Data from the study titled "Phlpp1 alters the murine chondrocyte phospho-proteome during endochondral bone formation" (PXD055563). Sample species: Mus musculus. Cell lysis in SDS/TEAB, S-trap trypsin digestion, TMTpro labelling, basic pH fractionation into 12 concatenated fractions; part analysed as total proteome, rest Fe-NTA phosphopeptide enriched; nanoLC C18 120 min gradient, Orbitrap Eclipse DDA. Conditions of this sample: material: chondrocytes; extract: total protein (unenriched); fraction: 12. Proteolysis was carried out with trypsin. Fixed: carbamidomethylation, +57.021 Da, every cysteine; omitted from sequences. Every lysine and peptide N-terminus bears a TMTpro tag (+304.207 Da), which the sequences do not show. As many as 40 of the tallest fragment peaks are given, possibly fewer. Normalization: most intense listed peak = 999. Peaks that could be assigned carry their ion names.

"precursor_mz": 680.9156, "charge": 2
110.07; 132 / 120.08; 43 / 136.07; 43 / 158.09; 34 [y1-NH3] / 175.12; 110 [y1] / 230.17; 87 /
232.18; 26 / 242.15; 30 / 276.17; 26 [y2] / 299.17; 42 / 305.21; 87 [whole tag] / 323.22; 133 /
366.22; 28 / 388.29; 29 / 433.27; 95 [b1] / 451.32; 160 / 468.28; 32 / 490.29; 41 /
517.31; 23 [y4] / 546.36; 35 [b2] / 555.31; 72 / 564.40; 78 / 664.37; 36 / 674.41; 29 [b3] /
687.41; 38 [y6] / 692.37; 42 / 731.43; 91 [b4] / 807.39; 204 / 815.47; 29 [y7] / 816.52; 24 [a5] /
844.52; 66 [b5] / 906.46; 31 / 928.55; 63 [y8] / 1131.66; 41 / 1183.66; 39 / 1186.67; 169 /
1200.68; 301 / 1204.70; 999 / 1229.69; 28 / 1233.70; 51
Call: QLQGLLQTR
Reliability: 0.99
Modifications: only the fixed ones | Precursor mass error: +0.6 ppm | Intensity explained: 20% | Bond coverage: 7 of 8 | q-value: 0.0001 | Source protein: Multiple inositol polyphosphate phosphatase 1 (Minpp1, Q9Z2L6) | Residues: 104-112 | Protein's organism: Mus musculus | Observed mass: 1359.817 Da | Order taken from the database: L6-Q7